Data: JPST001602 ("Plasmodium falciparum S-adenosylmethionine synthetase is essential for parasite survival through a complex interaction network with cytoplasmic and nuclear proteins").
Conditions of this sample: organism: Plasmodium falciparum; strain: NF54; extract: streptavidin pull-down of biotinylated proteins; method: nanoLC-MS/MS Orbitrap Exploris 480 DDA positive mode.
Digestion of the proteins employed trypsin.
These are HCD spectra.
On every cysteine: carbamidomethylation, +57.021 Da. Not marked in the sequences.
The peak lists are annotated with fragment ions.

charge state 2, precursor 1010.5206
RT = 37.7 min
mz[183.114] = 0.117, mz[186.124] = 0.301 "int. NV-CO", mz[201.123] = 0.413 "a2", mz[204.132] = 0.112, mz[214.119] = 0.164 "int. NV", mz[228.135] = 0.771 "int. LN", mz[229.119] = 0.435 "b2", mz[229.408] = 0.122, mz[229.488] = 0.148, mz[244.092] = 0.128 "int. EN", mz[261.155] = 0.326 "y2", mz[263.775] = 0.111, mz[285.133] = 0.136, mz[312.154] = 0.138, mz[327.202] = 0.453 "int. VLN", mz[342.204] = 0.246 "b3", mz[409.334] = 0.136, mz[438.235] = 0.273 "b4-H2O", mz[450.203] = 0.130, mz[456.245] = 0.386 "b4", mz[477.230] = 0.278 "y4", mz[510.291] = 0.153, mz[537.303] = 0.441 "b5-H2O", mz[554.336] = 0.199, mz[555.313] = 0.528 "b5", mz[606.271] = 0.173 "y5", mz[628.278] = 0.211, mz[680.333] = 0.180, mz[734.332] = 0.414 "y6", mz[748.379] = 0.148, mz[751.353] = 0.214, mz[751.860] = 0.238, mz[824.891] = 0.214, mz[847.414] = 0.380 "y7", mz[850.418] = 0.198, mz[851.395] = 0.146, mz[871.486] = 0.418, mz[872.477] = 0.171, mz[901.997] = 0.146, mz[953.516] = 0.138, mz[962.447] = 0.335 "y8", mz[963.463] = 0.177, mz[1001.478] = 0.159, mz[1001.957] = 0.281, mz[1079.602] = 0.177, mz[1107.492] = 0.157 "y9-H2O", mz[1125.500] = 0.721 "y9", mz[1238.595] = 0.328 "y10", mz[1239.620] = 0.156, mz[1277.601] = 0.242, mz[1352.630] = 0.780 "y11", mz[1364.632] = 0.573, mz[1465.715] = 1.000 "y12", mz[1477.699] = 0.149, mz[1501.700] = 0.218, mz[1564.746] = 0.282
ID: EVLNVLNIYDIQESENK
Estimated confidence: 99%
Could also be: none
Chemical formula: C88H142N22O32; Monoisotopic mass: 2019.0161 Da; Mass error: +5.2 ppm; Share of listed intensity explained: 60%; Bond coverage: 13 of 16; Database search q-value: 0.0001